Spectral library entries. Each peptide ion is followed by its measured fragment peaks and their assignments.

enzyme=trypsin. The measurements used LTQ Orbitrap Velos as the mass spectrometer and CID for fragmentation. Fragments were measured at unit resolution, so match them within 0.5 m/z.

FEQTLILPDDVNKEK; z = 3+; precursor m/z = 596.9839
186.1 3
249.1 10 a2
277.1 12 b2
278.1 1
366.9 2
387.3 1
405.2 5 b3
463.9 2
472.9 26 y8^2
473.9 2
493.3 1
499.2 9 y13-H2O^3
504.9 5
506.3 1
518.2 2
529.5 17 b9^2 or y9^2
530.4 2
536.5 1
541.9 2
551.4 2
561.3 2
564.6 1
569.4 1
574.6 2
575.5 1
578.5 3
579.4 4
580.3 2
585.2 7
586.0 29 y10^2
587.2 6
588.0 7
601.4 1
619.3 4 b5
642.5 14 y11^2
643.5 2
684.0 1
693.1 42 y12^2
694.0 7
714.3 3
715.4 2
732.4 6
733.4 3
739.3 8
740.0 6
748.3 40 b13-H2O^2 or y13-H2O^2
749.0 22
757.1 100 y13^2
757.9 13
758.5 2
781.5 1
788.4 2
803.9 2
812.7 5
813.5 1
821.7 14 y14^2
822.5 3
827.6 2 b7-H2O
845.4 2
944.5 10 y8
945.5 5 y8+i
946.5 2
965.5 2
1057.5 2
Match confidence: high